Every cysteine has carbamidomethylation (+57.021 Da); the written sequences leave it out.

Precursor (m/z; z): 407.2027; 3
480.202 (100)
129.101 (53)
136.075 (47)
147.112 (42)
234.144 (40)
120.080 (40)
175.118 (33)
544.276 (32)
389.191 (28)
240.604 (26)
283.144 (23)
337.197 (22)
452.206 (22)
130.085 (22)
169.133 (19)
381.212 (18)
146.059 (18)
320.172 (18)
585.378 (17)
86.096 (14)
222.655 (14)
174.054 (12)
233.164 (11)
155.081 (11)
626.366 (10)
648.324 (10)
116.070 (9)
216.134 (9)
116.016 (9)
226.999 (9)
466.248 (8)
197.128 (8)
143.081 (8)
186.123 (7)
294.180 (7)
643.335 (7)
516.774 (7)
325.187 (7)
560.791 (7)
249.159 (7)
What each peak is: y1+ +K = 147.112; y2+ +S = 234.144; y3+ +F = 381.212; y4+ +Y = 544.276; b2+ +RY = 320.172; b3+ +C = 480.202; b3++ = 240.604; y1-H2O+ = 129.101; y1-NH3+ = 130.085; y2-H2O+ = 216.134; a3+ = 452.206; PV-CO internal = 169.133; PV internal = 197.128; imm(F) = 120.080; imm(Y) = 136.075
Candidates:
1. RYCPVYFSK, 99%
Matched intensity: 61%
Backbone bonds with an ion: 6 of 8
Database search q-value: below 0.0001
Observed mass: 1218.586 Da
Residues the ladder does not order: R1-Y2, P4-V5

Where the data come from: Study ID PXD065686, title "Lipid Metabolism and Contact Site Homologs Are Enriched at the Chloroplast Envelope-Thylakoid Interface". This one is from Lathyrus oleraceus. Experimental condition: material: chloroplast membrane fraction; extract: sucrose gradient membrane fraction, in-gel tryptic digest. Proteolysis: trypsin. The mass spectrometer used for acquisition was Orbitrap Eclipse.